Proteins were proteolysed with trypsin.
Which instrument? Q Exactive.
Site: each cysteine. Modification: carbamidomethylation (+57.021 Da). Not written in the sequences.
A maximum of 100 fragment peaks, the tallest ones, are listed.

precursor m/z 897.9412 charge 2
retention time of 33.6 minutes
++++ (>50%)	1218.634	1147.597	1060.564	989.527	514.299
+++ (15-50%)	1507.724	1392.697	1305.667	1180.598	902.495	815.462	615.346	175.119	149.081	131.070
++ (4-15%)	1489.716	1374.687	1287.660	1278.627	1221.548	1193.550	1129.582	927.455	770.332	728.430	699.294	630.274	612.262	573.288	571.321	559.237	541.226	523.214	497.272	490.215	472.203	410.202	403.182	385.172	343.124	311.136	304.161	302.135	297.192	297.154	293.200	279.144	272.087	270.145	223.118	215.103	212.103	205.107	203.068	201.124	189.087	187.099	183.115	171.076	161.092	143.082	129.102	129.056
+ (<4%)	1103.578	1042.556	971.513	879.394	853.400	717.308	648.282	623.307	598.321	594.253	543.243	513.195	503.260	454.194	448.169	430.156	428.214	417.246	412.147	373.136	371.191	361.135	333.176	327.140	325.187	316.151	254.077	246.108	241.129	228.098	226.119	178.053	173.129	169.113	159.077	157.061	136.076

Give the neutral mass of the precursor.
The neutral mass is 1793.868 Da, from (m/z − 1.00728) × 2.

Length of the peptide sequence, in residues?
Residues: 18.

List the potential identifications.
STVDSSASASSSLTPLER
Certainty: 99%
Competing matches: none

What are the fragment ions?
int. SA 159.077, a2+ 161.092, b2-H2O+ 171.076, int. TV-CO 173.129, y1+ 175.119, int. TV-H2O 183.115, b2+ 189.087, int. TV 201.124, int. DS 203.068, int. VD 215.103, int. SSA-H2O 228.098, int. SSA 246.108, b3-H2O+ 270.145, int. VDS 302.135, y2+ 304.161, int. TVD 316.151, int. DSSA 361.135, b4-H2O+ 385.172, b4+ 403.182, y3+ 417.246, b5-H2O+ 472.203, b5+ 490.215, y4-NH3+ 497.272, y4+ 514.299, b6-H2O+ 559.237, y5-NH3+ 598.321, y5+ 615.346, b7-H2O+ 630.274, b7+ 648.282, b8-H2O+ 717.308, y6+ 728.430, y7+ 815.462, y8+ 902.495, y9-H2O+ 971.513, y9+ 989.527, y10-H2O+ 1042.556, y10+ 1060.564, y11-H2O+ 1129.582, y11+ 1147.597, y12+ 1218.634, y13-H2O+ 1287.660, y13+ 1305.667, y14-H2O+ 1374.687, y14+ 1392.697, y15-H2O+ 1489.716, y15+ 1507.724

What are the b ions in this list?
b2, b4, b5 and b7.

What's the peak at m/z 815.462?
m/z 815.462 is identified as y7+, representing the last 7 residues (SLTPLER), charge 1+.

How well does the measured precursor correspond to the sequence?
From the calculated m/z, 897.9394, an error of +2.0 ppm follows.